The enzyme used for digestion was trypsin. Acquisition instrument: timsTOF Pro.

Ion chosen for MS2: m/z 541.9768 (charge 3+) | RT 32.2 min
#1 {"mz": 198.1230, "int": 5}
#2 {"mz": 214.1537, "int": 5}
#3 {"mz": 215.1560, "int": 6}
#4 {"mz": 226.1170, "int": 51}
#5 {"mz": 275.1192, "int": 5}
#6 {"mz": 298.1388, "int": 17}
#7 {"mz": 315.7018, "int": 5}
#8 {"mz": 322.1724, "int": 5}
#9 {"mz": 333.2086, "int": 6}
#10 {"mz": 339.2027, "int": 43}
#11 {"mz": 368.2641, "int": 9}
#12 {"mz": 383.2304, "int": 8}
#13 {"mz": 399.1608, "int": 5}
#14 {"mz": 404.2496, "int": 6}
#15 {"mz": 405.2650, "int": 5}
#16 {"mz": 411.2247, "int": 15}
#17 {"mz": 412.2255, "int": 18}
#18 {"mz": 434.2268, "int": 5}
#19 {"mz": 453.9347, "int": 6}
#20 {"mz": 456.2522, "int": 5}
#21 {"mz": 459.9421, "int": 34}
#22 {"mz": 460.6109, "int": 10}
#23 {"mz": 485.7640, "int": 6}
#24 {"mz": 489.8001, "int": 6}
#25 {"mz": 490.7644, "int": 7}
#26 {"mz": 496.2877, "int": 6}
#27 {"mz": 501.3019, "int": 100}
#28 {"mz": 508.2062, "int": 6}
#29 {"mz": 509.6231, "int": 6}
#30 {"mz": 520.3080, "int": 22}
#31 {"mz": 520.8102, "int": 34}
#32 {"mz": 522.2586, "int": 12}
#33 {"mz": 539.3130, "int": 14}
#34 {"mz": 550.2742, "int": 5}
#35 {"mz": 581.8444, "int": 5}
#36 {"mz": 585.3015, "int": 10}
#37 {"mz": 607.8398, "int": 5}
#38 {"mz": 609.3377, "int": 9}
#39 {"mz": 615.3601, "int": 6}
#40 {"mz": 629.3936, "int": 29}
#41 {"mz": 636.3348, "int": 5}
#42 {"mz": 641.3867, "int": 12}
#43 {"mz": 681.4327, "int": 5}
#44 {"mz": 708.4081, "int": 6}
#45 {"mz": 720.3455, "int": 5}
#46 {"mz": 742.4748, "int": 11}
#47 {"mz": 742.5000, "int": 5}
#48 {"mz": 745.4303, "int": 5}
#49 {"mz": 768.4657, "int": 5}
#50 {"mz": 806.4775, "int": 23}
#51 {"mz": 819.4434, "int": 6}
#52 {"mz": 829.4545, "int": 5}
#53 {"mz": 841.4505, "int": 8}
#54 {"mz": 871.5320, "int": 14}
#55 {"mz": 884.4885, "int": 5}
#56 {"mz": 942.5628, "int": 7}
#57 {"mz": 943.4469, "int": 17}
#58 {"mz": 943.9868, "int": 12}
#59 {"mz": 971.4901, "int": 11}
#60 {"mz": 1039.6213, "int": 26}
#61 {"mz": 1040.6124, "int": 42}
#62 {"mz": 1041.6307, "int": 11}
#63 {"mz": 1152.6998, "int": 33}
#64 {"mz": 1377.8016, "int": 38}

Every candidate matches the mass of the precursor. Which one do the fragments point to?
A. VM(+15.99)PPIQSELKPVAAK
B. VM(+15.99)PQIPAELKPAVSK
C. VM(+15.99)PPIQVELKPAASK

B
Matched ions (b and y): 2 for A, 12 for B and 2 for C.

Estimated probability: 99%
Peak identities:
- 298.1388: internal-PAE
- 333.2086: y3
- 339.2027: internal-PQI
- 404.2496: y4
- 411.2247: internal-IPAE
- 459.9421: y13^3
- 501.3019: y5
- 520.3080: y10^2
- 539.3130: internal-PAELK
- 585.3015: b5
- 629.3936: y6
- 636.3348: internal-PQIPAE
- 742.4748: y7
- 871.5320: y8
- 942.5628: y9
- 1039.6213: y10
- 1152.6998: y11
- 1377.8016: y13